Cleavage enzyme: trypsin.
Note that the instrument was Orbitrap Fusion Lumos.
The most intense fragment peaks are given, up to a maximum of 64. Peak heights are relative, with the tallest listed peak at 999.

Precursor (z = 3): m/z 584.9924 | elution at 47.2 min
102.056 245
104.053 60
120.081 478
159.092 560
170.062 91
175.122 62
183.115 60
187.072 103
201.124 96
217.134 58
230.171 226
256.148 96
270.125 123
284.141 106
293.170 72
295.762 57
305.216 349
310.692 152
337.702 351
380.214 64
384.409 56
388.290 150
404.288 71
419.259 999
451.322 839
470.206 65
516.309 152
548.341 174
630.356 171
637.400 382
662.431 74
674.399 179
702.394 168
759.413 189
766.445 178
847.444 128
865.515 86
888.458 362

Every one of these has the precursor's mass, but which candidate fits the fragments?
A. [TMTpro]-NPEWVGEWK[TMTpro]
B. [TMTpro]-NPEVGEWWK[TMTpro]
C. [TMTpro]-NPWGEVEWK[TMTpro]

C

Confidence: 0.99
Marked peaks:
* 451.322 = y1
* 637.400 = y2
* 766.445 = y3
* 865.515 = y4
* 419.259 = b1
* 516.309 = b2
* 702.394 = b3
* 759.413 = b4
* 888.458 = b5
* 310.692 = y2-NH3²⁺
* 674.399 = a3
* 187.072 = int. GE
* 256.148 = int. PW-CO
* 284.141 = int. PW
* 470.206 = int. PWGE
* 102.056 = imm(E)
* 159.092 = imm(W)
* 305.216 = intact tag